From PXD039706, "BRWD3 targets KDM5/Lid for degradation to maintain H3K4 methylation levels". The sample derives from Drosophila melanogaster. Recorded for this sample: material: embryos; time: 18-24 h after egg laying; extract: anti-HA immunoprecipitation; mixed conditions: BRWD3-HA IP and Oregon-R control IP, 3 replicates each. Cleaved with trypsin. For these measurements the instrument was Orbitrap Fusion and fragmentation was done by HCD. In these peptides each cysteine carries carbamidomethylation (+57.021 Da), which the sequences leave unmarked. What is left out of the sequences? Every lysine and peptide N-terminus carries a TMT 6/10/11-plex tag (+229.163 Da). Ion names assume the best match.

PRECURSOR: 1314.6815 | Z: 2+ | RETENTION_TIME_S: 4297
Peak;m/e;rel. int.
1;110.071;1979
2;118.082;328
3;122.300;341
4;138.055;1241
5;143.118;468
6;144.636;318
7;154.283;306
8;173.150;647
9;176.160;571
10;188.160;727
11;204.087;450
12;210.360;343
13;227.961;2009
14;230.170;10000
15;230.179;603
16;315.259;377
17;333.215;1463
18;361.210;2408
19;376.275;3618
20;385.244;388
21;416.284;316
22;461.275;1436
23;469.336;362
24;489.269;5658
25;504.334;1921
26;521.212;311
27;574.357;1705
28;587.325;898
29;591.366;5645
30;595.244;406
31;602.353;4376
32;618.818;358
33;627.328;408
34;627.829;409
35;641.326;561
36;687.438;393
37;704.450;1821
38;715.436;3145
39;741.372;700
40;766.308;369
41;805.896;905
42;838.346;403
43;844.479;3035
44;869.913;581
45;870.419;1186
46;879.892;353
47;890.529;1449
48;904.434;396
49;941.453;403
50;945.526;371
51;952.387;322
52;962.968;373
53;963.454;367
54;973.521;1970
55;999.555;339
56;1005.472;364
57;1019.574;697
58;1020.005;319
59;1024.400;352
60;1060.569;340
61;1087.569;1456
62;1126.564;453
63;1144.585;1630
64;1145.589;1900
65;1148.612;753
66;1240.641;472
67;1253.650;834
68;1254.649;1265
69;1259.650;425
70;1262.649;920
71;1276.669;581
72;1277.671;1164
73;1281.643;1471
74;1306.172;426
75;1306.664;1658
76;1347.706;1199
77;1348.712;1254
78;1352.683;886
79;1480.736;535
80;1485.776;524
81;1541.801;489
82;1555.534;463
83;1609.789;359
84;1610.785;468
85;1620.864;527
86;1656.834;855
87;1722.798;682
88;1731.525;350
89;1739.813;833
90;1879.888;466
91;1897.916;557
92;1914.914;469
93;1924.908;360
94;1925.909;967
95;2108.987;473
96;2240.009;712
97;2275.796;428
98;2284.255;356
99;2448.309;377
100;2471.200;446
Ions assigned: 376.275 [y1] | 504.334 [y2] | 591.366 [y3] | 704.450 [y4] | 890.529 [y5] | 1019.574 [y6] | 1148.612 [y7] | 1276.669 [y8] | 1347.706 [y9] | 1541.801 [y11] | 361.210 [b1] | 489.269 [b2] | 602.353 [b3] | 715.436 [b4] | 844.479 [b5] | 973.521 [b6] | 1087.569 [b7] | 1144.585 [b8] | 1281.643 [b9] | 641.326 [b9++] | 1352.683 [b10] | 1480.736 [b11] | 1609.789 [b12] | 869.913 [b13++] | 1924.908 [b14] | 1259.650 [y8-NH3] | 333.215 [a1] | 461.275 [a2] | 574.357 [a3] | 687.438 [a4] | 945.526 [a6] | 1253.650 [a9] | 1306.172 [precursor-NH3++] | 110.071 [immonium H] | 230.170 [cleaved tag] | 870.419 [b13++ isotope] | 1145.589 [b8 isotope] | 1254.649 [a9 isotope] | 1348.712 [y9 isotope] | 1610.785 [b12 isotope]
Possible peptides: {"MQLLEENGHAQEEWISQK": 0.99}
Mods: only the fixed ones | Elemental formula: C109[13C]8H184N28[15N]2O36S | Mass error: +2.5 ppm | Measured neutral mass: 2627.348 Da